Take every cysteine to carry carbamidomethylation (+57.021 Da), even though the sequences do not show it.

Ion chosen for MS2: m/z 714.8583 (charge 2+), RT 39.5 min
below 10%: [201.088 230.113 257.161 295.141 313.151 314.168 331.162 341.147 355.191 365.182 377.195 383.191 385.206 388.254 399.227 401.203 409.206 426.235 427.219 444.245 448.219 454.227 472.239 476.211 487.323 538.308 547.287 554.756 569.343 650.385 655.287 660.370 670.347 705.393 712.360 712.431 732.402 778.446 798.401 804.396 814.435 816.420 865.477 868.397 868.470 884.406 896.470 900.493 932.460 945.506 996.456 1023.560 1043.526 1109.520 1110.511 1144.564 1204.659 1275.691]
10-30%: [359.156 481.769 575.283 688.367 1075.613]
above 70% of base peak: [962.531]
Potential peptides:
1. ANVTSFSGYLNQK (low, 60%)
2. something else (low, 40%)
Precursor neutral mass: 1427.702 Da
Assigned peaks: 257.161 [a3+] | 670.347 [y12-H2O++] | 1043.526 [y9+] | 1144.564 [y10+]

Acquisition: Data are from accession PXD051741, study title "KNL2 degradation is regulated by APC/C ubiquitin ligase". The sample was prepared from Arabidopsis thaliana. The sample: extract: IgG bead affinity purification, in-gel tryptic digest. Enzymatic digestion was performed using trypsin. The instrument used was maXis.